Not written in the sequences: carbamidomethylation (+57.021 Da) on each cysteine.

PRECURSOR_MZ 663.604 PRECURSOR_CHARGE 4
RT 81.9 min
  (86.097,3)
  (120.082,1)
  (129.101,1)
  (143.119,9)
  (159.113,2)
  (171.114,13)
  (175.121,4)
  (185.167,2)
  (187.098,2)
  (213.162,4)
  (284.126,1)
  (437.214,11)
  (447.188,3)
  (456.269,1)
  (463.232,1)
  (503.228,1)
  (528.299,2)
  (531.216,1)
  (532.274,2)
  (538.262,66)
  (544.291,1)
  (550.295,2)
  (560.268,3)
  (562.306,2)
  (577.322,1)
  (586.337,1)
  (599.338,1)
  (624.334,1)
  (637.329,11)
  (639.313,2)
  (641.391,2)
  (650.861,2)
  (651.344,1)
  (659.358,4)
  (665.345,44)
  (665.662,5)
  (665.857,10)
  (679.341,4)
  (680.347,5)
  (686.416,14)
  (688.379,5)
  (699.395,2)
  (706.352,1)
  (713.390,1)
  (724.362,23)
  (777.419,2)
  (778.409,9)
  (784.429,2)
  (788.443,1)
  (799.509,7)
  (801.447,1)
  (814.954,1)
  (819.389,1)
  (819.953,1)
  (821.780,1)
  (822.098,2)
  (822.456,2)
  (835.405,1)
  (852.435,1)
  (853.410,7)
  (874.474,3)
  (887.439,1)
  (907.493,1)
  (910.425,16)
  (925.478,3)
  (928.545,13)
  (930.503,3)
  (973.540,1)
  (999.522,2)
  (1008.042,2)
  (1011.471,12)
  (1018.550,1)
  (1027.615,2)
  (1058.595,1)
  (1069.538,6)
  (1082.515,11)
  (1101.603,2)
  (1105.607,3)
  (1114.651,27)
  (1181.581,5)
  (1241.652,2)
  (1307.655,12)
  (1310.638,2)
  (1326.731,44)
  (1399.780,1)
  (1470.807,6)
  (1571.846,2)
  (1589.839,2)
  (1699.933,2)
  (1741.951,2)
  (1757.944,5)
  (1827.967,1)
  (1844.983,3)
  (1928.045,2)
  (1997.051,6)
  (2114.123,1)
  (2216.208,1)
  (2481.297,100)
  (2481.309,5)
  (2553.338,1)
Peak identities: 175.121 is y1 +R | 437.214 is y3 +FD | 538.262 is y4 +T | 637.329 is y5 +V | 724.362 is y6 +S | 853.410 is y7 +E | 910.425 is y8 +G | 1011.471 is y9 +T | 1082.515 is y10 +A | 1181.581 is y11 +V | 1310.638 is y12 +E | 2481.297 is y22 | 171.114 is b2 +VA | 1470.807 is b13 | 1741.951 is b16 +VAT | 1928.045 is b18 +GE | 1008.042 is b19^2 +S | 2114.123 is b20 +V | 706.352 is y6-18 | 835.405 is y7-18 | 1997.051 is b19-18 | 999.522 is b19-17^2 | 143.119 is a2 | 659.358 is p-17^4 | 284.126 is internal PGE | 447.188 is internal PGEY | 560.268 is internal PGEYL | 86.097 is immonium L/I | 120.082 is immonium F
Likeliest peptide: VAPGEYLKIEKLEVATGESVTFDR
Probability: 99%
Modified residues: none
Molecular formula: C119H191N29O39
Monoisotopic mass: 2650.3854 Da
Protein match: Large ribosomal subunit protein bL21 (rplU, C3K1X8)

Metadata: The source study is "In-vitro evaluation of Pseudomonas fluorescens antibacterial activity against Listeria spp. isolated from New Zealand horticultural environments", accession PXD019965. This sample is of Pseudomonas fluorescens origin. Conditions of this sample: material: cells; medium: BHI broth; time: 24 h growth; extract: whole-cell lysate, tryptic digest. Enzymatic digestion was performed using trypsin. Run on TripleTOF 6600.